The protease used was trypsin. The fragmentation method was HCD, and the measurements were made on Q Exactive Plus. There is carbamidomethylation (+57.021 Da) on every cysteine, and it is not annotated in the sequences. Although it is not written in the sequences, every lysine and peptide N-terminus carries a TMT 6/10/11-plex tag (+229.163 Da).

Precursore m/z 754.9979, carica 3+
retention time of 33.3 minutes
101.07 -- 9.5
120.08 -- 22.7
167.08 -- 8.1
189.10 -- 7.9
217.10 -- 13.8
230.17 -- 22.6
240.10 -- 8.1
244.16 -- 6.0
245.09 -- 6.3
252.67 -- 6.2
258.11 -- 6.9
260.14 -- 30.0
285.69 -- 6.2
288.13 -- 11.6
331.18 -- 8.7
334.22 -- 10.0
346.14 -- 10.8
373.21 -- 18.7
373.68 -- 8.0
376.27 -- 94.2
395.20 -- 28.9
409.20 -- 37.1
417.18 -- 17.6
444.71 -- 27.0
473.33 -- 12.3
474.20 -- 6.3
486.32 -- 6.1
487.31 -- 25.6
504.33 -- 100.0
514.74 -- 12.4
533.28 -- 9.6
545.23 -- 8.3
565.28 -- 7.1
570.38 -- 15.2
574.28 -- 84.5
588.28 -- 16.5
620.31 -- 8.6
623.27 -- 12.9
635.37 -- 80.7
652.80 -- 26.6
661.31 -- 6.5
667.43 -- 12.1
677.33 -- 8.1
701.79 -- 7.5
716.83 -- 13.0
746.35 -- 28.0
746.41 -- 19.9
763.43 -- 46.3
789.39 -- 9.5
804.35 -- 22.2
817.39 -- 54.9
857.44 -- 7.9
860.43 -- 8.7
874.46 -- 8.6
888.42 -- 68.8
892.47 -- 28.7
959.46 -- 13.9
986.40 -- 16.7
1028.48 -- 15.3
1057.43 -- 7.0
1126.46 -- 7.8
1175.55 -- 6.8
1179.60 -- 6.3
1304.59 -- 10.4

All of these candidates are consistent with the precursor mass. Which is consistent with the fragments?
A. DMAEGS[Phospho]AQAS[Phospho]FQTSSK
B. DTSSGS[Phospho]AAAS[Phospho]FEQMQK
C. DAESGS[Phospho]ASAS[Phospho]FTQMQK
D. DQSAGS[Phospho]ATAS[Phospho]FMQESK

B, that is, DTSSGS[Phospho]AAAS[Phospho]FEQMQK. Matched fragment ions of the b and y series: 1 for A, 11 for B, 5 for C and 1 for D.

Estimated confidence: 0.99
Fragment annotation: y2 504.33 | y1 376.27 | y3 635.37 | b8-98 888.42 | b7-98 817.39 | y4 763.43 | y5 892.47 | b6-98 746.35 | y2-17 487.31 | imm(F) 120.08 | whole tag 230.17 | y4-17 746.41 | b8 986.40 | b9-98 959.46 | b3 533.28 | imm(Q) 101.07 | b4 620.31 | y5-18 874.46 | internal-EQ-18 240.10 | b5 677.33 | b10-98 1126.46 | b9 1057.43 | internal-EQ 258.11 | y8-98 1179.60 | y2^2 252.67 | y2-18 486.32 | y2-17^2 244.16